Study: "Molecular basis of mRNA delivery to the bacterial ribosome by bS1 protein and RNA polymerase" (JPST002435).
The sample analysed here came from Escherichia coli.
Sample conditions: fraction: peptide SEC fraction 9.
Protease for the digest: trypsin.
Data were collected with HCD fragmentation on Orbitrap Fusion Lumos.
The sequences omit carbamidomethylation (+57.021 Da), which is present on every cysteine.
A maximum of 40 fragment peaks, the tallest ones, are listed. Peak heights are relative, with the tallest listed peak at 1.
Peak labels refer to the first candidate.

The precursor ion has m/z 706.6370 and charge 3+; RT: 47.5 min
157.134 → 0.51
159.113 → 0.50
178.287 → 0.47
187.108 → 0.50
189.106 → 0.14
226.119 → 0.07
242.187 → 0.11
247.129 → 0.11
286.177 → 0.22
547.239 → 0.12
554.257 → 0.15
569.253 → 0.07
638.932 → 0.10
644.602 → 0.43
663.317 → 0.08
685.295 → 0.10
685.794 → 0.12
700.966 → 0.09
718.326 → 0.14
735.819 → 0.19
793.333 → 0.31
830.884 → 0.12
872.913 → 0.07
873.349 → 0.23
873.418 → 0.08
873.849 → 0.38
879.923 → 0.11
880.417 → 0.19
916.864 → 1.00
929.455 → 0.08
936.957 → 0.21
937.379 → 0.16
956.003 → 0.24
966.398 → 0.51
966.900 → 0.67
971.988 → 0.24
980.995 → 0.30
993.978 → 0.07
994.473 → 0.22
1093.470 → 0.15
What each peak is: no assignments
Proposed peptide: none found
Measured neutral mass: 2116.889 Da